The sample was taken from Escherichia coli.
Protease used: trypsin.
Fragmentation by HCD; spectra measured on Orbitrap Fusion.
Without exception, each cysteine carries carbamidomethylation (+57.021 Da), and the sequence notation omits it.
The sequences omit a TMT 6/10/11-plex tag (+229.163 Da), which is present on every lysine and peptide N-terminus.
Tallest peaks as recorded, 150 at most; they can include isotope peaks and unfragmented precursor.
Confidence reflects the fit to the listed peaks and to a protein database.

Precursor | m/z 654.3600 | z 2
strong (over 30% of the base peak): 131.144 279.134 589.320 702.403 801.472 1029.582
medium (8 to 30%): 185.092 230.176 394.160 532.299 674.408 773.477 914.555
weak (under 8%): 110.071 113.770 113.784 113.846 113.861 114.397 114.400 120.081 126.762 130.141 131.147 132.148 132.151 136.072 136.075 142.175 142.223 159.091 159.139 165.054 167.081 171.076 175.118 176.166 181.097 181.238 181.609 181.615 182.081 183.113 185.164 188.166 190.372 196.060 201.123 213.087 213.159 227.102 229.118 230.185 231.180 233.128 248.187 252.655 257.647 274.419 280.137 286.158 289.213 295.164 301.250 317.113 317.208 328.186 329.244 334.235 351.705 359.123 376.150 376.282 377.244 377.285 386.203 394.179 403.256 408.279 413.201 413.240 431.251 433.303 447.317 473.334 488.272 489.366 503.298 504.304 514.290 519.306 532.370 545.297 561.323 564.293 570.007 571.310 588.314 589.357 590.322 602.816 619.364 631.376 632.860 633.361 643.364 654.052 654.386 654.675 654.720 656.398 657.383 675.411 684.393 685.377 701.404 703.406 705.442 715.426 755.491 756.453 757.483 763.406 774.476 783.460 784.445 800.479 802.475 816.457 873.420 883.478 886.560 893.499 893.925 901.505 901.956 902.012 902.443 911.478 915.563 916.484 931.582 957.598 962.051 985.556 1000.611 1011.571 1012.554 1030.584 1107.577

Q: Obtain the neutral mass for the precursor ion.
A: Taking the proton mass 1.00728 off the m/z and then multiplying by 2 gives 1306.705 Da.

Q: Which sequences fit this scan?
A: SNTGLVIDPY
Posterior probability: 0.99

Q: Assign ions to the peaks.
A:
- y2, 279.134
- b5, 702.403
- reporter, 131.144
- b6, 801.472
- b8, 1029.582
- b4, 589.320
- a5, 674.408
- b7, 914.555
- int DP-28, 185.092
- y3, 394.160
- a6, 773.477
- b3, 532.299
- int DP, 213.087
- b2, 431.251
- b1, 317.208
- y1, 182.081
- a3, 504.304
- imm. Y, 136.075
- b8-17, 1012.554
- a7, 886.560
- int LV-28, 185.164
- b5+i, 703.406
- b6+i, 802.475
- y2+i, 280.137
- int ID, 229.118
- b8+i, 1030.584
- y3-18, 376.150
- int VID, 328.186
- reporter+i, 132.148
- reporter, 130.141
- int LV, 213.159
- b6-17, 784.445
- a4, 561.323
- b5-17, 685.377
- b4-18, 571.310
- b5-18, 684.393
- b8-18, 1011.571
- b6-18, 783.460
- a2, 403.256
- b4+i, 590.322
- reporter, 131.147
- y6-18, 701.404
- a1, 289.213
- int ID-28, 201.123
- b3-18, 514.290
- a5+i, 675.411
- b7+i, 915.563
- a6+i, 774.476
- int NTGL, 386.203
- b2-18, 413.240
- y5-18, 588.314